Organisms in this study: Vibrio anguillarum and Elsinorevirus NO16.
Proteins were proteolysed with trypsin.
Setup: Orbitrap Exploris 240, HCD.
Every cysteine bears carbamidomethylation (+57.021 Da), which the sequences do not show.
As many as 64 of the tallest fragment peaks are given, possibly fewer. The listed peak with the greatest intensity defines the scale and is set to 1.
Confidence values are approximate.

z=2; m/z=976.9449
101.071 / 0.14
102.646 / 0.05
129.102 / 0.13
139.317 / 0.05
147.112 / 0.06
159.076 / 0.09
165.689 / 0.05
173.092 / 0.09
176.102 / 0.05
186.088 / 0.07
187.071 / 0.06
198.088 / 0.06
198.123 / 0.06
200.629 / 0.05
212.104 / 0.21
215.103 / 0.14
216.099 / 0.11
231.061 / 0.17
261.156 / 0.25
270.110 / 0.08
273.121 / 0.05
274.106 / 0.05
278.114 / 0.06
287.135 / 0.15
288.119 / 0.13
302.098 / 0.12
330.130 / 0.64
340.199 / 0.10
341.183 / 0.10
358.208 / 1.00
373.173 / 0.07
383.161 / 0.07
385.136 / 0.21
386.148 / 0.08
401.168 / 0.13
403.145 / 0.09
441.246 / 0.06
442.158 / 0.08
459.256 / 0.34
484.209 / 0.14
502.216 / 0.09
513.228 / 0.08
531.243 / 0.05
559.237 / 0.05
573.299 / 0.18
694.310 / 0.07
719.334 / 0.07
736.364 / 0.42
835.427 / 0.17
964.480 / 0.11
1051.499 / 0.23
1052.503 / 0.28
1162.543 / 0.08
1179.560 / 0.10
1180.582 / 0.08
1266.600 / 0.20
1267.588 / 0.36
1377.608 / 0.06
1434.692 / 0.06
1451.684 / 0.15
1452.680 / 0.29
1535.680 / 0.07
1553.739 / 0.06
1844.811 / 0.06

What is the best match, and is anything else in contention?
1) VDDATGQSQSEVYNTPNK, 99%

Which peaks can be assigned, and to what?
101.071 [immonium Q] | 129.102 [y1-H2O] | 147.112 [y1] | 159.076 [TG internal] | 173.092 [AT internal] | 186.088 [GQ internal] | 187.071 [DA internal] | 198.088 [QS-H2O internal] | 212.104 [PN internal] | 215.103 [b2] | 216.099 [QS internal] | 231.061 [DD internal] | 261.156 [y2] | 270.110 [DAT-H2O internal] | 273.121 [GQS internal] | 278.114 [YN internal] | 287.135 [TGQ internal] | 288.119 [DAT internal] | 302.098 [DDA internal] | 330.130 [b3] | 340.199 [y3-H2O] | 341.183 [y3-NH3] | 358.208 [y3] | 373.173 [a4] | 383.161 [b4-H2O] | 401.168 [b4] | 403.145 [DDAT internal] | 441.246 [y4-H2O] | 459.256 [y4] | 484.209 [b5-H2O] | 502.216 [b5] | 531.243 [a6] | 559.237 [b6] | 573.299 [y5] | 719.334 [y6-NH3] | 736.364 [y6] | 835.427 [y7] | 964.480 [y8] | 1051.499 [y9] | 1052.503 [y9 isotope] | 1162.543 [y10-NH3] | 1179.560 [y10] | 1266.600 [y11] | 1451.684 [y13] | 1535.680 [y14-NH3]

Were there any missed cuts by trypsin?
Missed cleavages: none.